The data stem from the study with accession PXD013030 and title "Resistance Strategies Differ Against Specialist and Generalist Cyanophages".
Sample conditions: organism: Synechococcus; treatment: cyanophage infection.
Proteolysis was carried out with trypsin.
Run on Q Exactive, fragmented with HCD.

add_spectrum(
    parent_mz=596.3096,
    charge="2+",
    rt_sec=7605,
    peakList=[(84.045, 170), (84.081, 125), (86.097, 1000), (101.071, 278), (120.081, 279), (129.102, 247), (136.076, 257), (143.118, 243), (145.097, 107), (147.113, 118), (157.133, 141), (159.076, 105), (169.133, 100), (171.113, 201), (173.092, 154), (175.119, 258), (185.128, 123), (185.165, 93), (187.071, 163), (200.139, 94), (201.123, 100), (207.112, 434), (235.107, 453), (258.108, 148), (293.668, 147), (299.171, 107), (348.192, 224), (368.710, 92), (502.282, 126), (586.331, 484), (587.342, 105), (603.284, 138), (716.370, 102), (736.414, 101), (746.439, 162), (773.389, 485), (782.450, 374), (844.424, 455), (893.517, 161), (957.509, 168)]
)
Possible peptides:
1. SFLAGLNDAQR (prob. 99%)
Monoisotopic mass: 1190.6044 Da
Precursor error: +0.2 ppm
Explained intensity: 61%
Cleavages seen: 6 of 10
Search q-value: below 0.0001
Measured neutral mass: 1190.605 Da
Ion assignments:
y1 175.119
y5 603.284
y6 716.370
y7 773.389
y8 844.424
y9 957.509
b2 235.107
b3 348.192
a2 207.112
int GL-CO 143.118
int LA-CO 157.133
int DA-CO 159.076
int GL 171.113
int LA 185.128
int DA 187.071
imm. Q-NH3 84.045
imm. L/I 86.097
imm. Q 101.071
imm. F 120.081